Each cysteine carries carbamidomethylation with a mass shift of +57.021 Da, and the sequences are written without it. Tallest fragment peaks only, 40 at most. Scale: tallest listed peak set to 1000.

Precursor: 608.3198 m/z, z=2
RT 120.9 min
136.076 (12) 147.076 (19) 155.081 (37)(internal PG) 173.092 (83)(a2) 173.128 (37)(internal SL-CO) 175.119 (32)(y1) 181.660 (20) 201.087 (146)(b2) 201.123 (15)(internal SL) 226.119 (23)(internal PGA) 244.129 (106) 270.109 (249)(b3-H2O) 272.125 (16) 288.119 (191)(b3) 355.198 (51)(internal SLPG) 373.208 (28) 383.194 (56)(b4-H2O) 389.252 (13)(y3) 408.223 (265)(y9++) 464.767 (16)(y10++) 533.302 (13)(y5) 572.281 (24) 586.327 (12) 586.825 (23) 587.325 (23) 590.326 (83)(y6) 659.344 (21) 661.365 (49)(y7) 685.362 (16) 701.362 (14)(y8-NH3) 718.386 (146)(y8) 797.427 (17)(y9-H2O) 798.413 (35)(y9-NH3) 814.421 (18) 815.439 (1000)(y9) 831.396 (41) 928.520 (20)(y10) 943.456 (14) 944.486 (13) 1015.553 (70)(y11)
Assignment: AESLPGAGGSLTR (99%)
Mods: none
Chemical formula: C50H86N16O19
Calculated mass: 1214.6255 Da
Error: -0.4 ppm
Explained intensity: 87%
Cleavages seen: 9 of 12
Source protein: PPE family immunomodulator PPE68 (PPE68, P9WHW9)
Residues the ladder does not order: A1-E2, G9-S10, L11-T12

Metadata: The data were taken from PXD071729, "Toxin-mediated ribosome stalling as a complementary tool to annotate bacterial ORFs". Organism of origin: Mycobacterium tuberculosis H37Rv. Digestion enzyme: trypsin. The data come from Orbitrap Eclipse.